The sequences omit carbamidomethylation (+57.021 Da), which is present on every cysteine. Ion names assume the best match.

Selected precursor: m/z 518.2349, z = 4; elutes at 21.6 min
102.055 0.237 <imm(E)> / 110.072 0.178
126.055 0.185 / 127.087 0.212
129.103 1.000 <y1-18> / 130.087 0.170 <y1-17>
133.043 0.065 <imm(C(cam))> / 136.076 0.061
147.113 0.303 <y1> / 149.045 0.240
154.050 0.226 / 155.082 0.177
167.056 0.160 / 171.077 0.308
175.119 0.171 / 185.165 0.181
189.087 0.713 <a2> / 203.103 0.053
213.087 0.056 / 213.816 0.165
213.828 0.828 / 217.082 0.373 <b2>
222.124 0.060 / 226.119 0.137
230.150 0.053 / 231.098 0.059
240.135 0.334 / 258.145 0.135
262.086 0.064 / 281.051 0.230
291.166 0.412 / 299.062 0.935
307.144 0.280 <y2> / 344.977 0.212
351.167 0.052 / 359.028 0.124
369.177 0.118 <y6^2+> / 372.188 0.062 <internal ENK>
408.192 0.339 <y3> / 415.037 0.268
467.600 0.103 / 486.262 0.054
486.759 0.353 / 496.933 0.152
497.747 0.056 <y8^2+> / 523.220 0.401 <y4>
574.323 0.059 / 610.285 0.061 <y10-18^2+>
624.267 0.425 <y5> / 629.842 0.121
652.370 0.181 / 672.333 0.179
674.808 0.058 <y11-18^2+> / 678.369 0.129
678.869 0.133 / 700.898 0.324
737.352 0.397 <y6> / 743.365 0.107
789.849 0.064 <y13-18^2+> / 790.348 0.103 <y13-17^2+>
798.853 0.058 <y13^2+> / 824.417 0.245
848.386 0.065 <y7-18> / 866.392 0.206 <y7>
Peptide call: SEEKETEENKELTDTCK
Confidence: secure
Formula: C82H136N22O38S
Theoretical neutral mass: 2068.9107 Da
Error: -0.1 ppm
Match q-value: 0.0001
Protein: SWI/SNF complex subunit SMARCC1 (SMARCC1, Q92922)
Residues: 830-846
Species: Homo sapiens
Observed mass: 2068.910 Da

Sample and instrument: The sample: material: SDS-PAGE gel band of immunoprecipitate; treatment: immunoprecipitation with monoclonal antibody; extract: antibody pull-down, in-gel digest. Digested with trypsin. The spectra were recorded with HCD fragmentation.